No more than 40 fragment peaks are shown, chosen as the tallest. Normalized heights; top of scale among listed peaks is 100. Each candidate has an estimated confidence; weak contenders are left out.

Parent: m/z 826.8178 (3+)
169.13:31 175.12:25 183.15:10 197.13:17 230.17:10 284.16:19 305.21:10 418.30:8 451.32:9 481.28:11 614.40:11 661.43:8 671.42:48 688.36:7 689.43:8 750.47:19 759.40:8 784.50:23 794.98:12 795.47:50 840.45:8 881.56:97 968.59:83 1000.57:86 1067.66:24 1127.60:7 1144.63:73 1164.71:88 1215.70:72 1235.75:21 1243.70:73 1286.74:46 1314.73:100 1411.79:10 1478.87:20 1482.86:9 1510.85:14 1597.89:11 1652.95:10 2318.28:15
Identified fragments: 175.12 y1 +R | 614.40 y6 | 671.42 y7 +G | 784.50 y8 +L | 881.56 y9 +P | 968.59 y10 +S | 1067.66 y11 +V | 1164.71 y12 +P | 1235.75 y13 +A | 1478.87 y16 +SGV | 689.43 b3 +[+304.2071]-VRE | 1000.57 b6 +PVD | 1144.63 b8 +SG | 1243.70 b9 +V | 1314.73 b10 +A | 1411.79 b11 +P | 1510.85 b12 +V | 1597.89 b13 +S | 1127.60 b8-NH3 | 661.43 a3 | 1215.70 a9 | 1286.74 a10 | 1482.86 a12 | 169.13 internal-PV-CO | 197.13 internal-PV | 284.16 internal-PVS | 481.28 internal-PLGGGV | 305.21 intact tag
Match: [+304.2071]-VREPVDSGVAPVSPLGGGVILR (0.99)
Mods: a TMTpro tag on the N-terminus; Molecular formula: C104[13C]7H189N29[15N]2O32; Precursor error: +1.0 ppm; Backbone bonds with an ion: 12 of 21; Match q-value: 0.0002; Protein's organism: Mus musculus; Order not shown by the fragments: V1-E3, P4-D6, S7-G8, G17-L21

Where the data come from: The sample under study is from Mus musculus. Proteomic atlas of aging across eight mouse tissues (aorta, brain, heart, kidney, liver, lung, gastrocnemius muscle, abdominal skin) from male mice aged 6, 15, 24 and 30 months, with 4 biological replicates per age. Whole-tissue lysates and, for five tissues, a low-soluble protein-enriched fraction were analysed with TMT16plex labelling, so each multiplexed run combines all ages. Experimental condition: strain: C57BL/6J; genotype: wild type; mixed in run: ages 6, 15, 24 and 30 months. Proteolysis: trypsin. The instrument was Orbitrap Fusion Lumos.